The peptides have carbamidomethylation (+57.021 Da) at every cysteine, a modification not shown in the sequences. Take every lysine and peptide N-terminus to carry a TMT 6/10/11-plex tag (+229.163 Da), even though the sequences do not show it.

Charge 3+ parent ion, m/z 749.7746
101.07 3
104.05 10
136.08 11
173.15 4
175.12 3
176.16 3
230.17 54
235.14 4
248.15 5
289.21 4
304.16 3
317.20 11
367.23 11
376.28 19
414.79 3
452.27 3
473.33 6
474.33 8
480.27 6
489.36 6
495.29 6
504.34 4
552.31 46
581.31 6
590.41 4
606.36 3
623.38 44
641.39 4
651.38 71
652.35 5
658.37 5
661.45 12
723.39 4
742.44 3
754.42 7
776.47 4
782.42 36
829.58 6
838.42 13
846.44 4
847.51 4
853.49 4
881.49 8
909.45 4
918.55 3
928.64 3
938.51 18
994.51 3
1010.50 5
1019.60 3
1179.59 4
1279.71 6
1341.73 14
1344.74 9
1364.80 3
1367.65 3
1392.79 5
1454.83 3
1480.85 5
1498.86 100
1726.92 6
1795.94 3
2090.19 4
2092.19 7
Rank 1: SFSQKENLLTHQK
P(correct): 90%
Formula: C92[13C]12H170N23[15N]3O28
Matched intensity: 25%
Bond coverage: 8 of 12
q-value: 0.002
Protein: Zinc finger protein OZF (ZNF146, Q15072)
Protein positions: 80-92
Organism: Homo sapiens
Residues the ladder does not order: F2-K5, E6-N7
Matched peaks:
230.17 → whole tag
623.38 → y3-H2O
376.28 → y1
317.20 → b1
1279.71 → b7
1392.79 → b8
776.47 → y9-NH3(2+)
504.34 → y2
289.21 → a1
641.39 → y3
1019.60 → b5-NH3
1364.80 → a8
606.36 → y8(2+)
742.44 → y4
101.07 → immonium Q

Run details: Source organism: Homo sapiens. Sample conditions: strain: iPSC line with NKX2-1 GFP and SFTPC tdTomato reporters; material: iPSC-derived alveolar epithelial type 2 cells; genotype: doxycycline-inducible KRAS G12D in AAVS1; extract: whole proteome; tmt mix: doxycycline vs vehicle. Proteolytic enzyme: trypsin. What were the spectra measured on? Q Exactive HF-X. The peak lists were processed by MaxQuant, which moves fragments of known charge to their 1+ m/z.